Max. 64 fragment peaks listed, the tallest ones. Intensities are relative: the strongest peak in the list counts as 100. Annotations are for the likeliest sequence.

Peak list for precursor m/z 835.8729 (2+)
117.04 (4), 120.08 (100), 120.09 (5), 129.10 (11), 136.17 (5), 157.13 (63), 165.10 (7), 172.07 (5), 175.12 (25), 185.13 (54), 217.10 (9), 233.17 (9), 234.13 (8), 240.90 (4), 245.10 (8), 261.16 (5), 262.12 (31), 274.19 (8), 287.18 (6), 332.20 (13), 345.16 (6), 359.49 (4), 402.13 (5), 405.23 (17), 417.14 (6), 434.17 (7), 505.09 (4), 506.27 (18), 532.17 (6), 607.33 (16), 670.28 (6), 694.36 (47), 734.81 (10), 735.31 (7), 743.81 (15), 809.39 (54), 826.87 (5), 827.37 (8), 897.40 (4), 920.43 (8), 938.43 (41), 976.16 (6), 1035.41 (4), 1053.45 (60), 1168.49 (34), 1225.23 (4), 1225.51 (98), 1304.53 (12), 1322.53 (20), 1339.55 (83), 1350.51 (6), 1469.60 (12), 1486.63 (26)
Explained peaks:
  175.12 y1 +R
  274.19 y2 +V
  405.23 y3 +M
  506.27 y4 +T
  607.33 y5 +T
  694.36 y6 +S
  809.39 y7 +D
  938.43 y8 +E
  1053.45 y9 +D
  1168.49 y10 +D
  1225.51 y11 +G
  1339.55 y12 +N
  670.28 y12 2+
  1486.63 y13 +F
  743.81 y13 2+
  185.13 b2 +AL
  332.20 b3 +F
  920.43 y8-H2O
  1322.53 y12-NH3
  1469.60 y13-NH3
  734.81 y13-H2O 2+
  735.31 y13-NH3 2+
  157.13 a2
  826.87 prec-H2O 2+
  827.37 prec-NH3 2+
  172.07 internal NG
  233.17 internal LF-CO
  234.13 internal FN-CO
  261.16 internal LF
  262.12 internal FN
  402.13 internal NGDD
  434.17 internal FNGD
  120.08 Imm-F
Rank 1: ALFNGDDEDSTTMVR, 0.99
Modifications: none
Molecular formula: C68H107N19O28S
Mass error: +3.5 ppm
Intensity explained: 88%
From protein: Fe-S oxidoreductase (SAMN02745219_02671, A0A1M6JQL7)
Location: 210-224
Neutral mass: 1669.731 Da
Termini: one end was not made by the enzyme

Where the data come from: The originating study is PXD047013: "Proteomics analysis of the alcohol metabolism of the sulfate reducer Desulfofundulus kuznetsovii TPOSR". Material from Desulfofundulus sp. TPOSR was analysed. Recorded for this sample: strain: TPOSR (DSM 110707); genome: GCF_011393055.1; material: cells; time: mid-exponential phase. Digest: trypsin. Acquisition details: instrument Orbitrap Exploris 480, fragmentation HCD.